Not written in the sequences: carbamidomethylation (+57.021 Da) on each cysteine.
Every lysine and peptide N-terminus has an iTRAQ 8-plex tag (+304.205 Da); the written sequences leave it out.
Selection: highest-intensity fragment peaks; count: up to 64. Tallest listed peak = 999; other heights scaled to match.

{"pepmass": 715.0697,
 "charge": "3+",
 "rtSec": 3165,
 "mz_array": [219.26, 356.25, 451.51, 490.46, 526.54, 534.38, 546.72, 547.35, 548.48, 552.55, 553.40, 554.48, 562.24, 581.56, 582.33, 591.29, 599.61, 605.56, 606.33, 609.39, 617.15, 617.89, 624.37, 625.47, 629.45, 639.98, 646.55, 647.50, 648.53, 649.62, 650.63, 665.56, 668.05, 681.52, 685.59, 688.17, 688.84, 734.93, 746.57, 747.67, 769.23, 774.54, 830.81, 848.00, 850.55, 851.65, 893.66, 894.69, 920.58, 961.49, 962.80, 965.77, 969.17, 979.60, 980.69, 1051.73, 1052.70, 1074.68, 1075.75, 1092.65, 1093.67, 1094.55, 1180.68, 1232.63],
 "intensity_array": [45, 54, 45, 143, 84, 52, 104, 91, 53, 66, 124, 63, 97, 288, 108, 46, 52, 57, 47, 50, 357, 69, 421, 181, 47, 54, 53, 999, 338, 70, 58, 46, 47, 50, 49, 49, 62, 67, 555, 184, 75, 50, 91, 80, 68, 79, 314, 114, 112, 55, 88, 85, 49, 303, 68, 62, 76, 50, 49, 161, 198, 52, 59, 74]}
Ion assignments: no assignments
Candidate peptides: no peptide assigned

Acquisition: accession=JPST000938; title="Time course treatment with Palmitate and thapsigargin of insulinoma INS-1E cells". The sample was prepared from Rattus rattus. Conditions of this sample: material: INS-1E insulinoma cells; strain: INS-1E. The protease used was trypsin. Instrument: LTQ Orbitrap Velos; fragmentation: CID. Expect fragment mass errors of up to 0.5 m/z.